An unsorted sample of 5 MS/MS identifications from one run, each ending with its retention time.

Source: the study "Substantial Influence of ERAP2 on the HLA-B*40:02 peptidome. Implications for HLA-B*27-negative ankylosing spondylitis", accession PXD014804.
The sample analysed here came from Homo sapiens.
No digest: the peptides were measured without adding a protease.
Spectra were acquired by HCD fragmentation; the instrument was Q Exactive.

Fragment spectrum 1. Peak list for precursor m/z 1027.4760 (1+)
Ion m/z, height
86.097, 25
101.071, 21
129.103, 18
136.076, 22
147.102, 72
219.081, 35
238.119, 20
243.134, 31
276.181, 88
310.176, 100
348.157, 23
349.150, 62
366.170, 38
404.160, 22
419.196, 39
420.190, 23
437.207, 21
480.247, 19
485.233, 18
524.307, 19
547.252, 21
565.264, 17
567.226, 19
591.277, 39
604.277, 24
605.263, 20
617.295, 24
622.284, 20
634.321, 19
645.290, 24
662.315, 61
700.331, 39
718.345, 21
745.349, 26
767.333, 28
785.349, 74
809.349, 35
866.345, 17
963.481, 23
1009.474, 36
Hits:
  LEYGQAM(+15.99)TV: confident
Peak labels:
immonium L/I	86.097
immonium Q	101.071
immonium Y	136.076
AM(+15.99) internal	219.081
b2	243.134
y3-H2O	348.157
YGQ internal	349.150
y3	366.170
GQAM(+15.99) internal	404.160
y4-H2O	419.196
YGQA internal	420.190
y4	437.207
y5-H2O	547.252
y5	565.264
b5	591.277
y6-H2O	604.277
y6-NH3	605.263
y6	622.284
a6	634.321
b6-NH3	645.290
b6	662.315
b7-CH4SO	745.349
y7-H2O	767.333
y7	785.349
b7	809.349
precursor-CH4SO	963.481
precursor-H2O	1009.474
Recorded at 50.9 min

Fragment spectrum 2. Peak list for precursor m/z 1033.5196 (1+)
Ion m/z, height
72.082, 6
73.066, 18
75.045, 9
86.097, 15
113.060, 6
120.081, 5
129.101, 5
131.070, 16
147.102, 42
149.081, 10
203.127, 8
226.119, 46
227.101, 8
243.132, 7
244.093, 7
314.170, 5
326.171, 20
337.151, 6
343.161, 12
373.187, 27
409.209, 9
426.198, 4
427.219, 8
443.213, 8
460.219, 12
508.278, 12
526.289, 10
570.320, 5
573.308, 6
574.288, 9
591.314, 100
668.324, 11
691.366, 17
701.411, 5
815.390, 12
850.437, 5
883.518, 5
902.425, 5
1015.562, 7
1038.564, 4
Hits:
  LEAEPQFSL: confident
Peak labels:
immonium L/I	86.097
immonium F	120.081
b2	243.132
b3	314.170
PQF internal	373.187
AEPQ internal	426.198
b4	443.213
PQFS internal	460.219
y5-H2O	573.308
y5-NH3	574.288
y5	591.314
b6	668.324
b7	815.390
b8	902.425
Recorded at 83.9 min

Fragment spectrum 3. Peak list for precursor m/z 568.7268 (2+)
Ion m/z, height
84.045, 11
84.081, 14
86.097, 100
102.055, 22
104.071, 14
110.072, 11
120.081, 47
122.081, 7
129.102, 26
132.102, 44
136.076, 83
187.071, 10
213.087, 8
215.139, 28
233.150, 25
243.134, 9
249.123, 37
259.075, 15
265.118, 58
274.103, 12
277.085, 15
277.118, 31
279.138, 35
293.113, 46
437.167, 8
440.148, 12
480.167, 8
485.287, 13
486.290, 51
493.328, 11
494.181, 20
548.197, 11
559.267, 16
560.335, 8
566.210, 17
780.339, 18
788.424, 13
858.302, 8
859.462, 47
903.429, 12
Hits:
  YESGEYEM(+15.99)L: confident
Peak labels:
immonium E-H2O	84.045
immonium L/I	86.097
immonium E	102.055
y1	132.102
immonium Y	136.076
GE internal	187.071
y2-CH4SO	215.139
EM(+15.99)-H2O internal	259.075
a2	265.118
ESG internal	274.103
EM(+15.99) internal	277.085
y2	279.138
b2	293.113
b4	437.167
YEM(+15.99) internal	440.148
b5-H2O	548.197
b5	566.210
y7-CH4SO	780.339
Recorded at 59.1 min

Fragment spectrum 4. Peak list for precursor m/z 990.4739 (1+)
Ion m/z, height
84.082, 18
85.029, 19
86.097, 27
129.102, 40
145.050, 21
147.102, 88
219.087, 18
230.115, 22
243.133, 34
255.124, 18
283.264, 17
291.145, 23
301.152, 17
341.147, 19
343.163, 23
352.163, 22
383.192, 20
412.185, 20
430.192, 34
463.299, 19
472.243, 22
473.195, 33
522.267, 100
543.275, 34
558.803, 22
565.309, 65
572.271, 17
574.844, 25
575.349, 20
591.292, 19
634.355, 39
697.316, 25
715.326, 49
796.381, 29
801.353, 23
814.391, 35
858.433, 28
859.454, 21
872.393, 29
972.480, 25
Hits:
  IETQAGDVSA: confident
Peak labels:
immonium L/I	86.097
b2	243.133
TQA internal	301.152
AGDV internal	343.163
y5-H2O	430.192
b4	472.243
b5	543.275
b7-H2O	697.316
b7	715.326
b8-H2O	796.381
b8	814.391
Recorded at 40.9 min

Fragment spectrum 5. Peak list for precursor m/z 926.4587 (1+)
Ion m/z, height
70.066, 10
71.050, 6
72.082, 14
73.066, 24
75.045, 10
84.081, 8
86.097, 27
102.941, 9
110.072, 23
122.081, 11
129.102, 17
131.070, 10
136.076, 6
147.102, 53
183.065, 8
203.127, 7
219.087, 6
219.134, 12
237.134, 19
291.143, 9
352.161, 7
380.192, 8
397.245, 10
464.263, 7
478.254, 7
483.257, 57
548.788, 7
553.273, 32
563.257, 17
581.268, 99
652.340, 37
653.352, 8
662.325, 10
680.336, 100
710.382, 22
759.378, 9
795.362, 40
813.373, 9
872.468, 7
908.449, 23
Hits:
  SEGGLHVDL: confident
Peak labels:
immonium V	72.082
immonium L/I	86.097
immonium H	110.072
HV internal	237.134
HVD internal	352.161
y4	483.257
a6	553.273
b6-H2O	563.257
b6	581.268
a7	652.340
b7-H2O	662.325
b7	680.336
y7	710.382
b8	795.362
precursor-H2O	908.449
Recorded at 63.0 min